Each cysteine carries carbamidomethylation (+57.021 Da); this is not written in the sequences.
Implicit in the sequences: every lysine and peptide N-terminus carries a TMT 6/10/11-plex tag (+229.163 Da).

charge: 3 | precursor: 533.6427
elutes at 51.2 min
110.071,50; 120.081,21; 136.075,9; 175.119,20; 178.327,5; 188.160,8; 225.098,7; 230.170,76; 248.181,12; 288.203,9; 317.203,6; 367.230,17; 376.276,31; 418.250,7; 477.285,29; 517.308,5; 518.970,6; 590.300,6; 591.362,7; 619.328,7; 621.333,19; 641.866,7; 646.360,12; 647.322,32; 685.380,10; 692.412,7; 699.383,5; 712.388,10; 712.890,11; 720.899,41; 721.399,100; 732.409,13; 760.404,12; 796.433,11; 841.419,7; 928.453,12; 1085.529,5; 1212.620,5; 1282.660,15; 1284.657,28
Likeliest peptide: unknown

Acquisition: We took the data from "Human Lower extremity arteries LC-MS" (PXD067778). Sample origin: Homo sapiens. The study screens proteins in lower extremity arteries from patients with type 2 diabetes and from non-diabetic controls to find therapeutic targets for diabetic vascular complications. Three diabetic and three control artery samples, obtained at amputation, were labelled with a 6-plex TMT and measured together in repeated injections. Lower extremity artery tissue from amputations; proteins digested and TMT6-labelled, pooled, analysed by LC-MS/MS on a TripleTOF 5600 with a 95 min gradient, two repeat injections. Recorded for this sample: material: lower extremity artery. Digestion enzyme: trypsin. MS/MS on TripleTOF 5600, fragmentation by HCD.